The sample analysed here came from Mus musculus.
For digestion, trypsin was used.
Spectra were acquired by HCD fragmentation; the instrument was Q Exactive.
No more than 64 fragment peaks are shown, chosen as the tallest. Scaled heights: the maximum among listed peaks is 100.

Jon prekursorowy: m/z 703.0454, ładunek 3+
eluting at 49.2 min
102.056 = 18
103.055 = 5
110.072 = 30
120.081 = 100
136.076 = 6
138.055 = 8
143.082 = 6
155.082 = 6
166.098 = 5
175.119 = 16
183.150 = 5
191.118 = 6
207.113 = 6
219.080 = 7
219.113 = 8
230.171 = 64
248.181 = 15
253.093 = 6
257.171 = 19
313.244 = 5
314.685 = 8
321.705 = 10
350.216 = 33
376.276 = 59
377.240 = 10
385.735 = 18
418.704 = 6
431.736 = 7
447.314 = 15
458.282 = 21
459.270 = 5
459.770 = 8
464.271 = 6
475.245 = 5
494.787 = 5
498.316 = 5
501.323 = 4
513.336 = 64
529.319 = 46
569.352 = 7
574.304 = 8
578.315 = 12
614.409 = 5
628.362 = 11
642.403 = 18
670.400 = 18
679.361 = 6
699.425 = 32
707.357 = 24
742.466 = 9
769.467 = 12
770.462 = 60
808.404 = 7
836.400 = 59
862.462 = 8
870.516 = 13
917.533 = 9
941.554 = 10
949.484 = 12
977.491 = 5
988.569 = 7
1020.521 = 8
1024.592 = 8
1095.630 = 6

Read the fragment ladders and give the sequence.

The precursor has m/z 703.0454 and charge 3+, which gives a neutral mass of 2106.114 Da.

Beginning at water plus a proton (19.018), read the y ions from the C-terminus:
y1 376.276: +357.258 = K(+229.16)
y2 513.336: +137.060 = H
y3 628.362: +115.026 = D
y5 862.462: +234.100 = tentatively A + Y, or F + S, or H + P, order unknown
y6 977.491: +115.029 = D
Last y ion to whole peptide (MH+): 1129.63 = an unassigned stretch

b fragments, read from the N-terminus, starting with one proton (1.007):
b? 458.282: +457.275 = tentatively D + L/I, or E + V, or M + P, after taking off the terminal +229.16, order unknown
b? 529.319: +71.037 = A
b? 642.403: +113.084 = L/I
b? 699.425: +57.022 = G
b? 770.462: +71.037 = A
b? 917.533: +147.071 = F
b? 988.569: +71.036 = A

Given the precursor mass, the b ion at 988.569 and the y ion at 977.491 break bonds that are 142.07 apart: a gap consistent with A + A

That gives {457.275}ALGAFA{142.07}D{234.100}DHK(tmt); these steps do not settle the rest. Any L could be I.

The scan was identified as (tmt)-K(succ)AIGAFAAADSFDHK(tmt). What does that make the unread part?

457.275 = (tmt)-K(succ) (calculated 457.274)
142.07 = AA (calculated 142.074)
234.100 = SF (calculated 234.100)
Whole peptide: calculated 2106.115 Da, measured 2106.114.

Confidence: high, 90%
Fragment assignments:
| m/z | ion |
|---|---|
| 376.28 | y1 |
| 513.34 | y2 |
| 257.17 | y2^2+ |
| 628.36 | y3 |
| 314.69 | y3^2+ |
| 862.46 | y5 |
| 431.74 | y5^2+ |
| 977.49 | y6 |
| 458.28 | b1 |
| 529.32 | b2 |
| 642.40 | b3 |
| 321.71 | b3^2+ |
| 699.43 | b4 |
| 350.22 | b4^2+ |
| 770.46 | b5 |
| 385.74 | b5^2+ |
| 917.53 | b6 |
| 459.27 | b6^2+ |
| 988.57 | b7 |
| 494.79 | b7^2+ |
| 501.32 | a2 |
| 614.41 | a3 |
| 742.47 | a5 |
| 143.08 | int AA |
| 191.12 | int AF-28 |
| 219.11 | int AF |
| 253.09 | int DH |
| 110.07 | H immonium |
| 120.08 | F immonium |
| 230.17 | whole tag |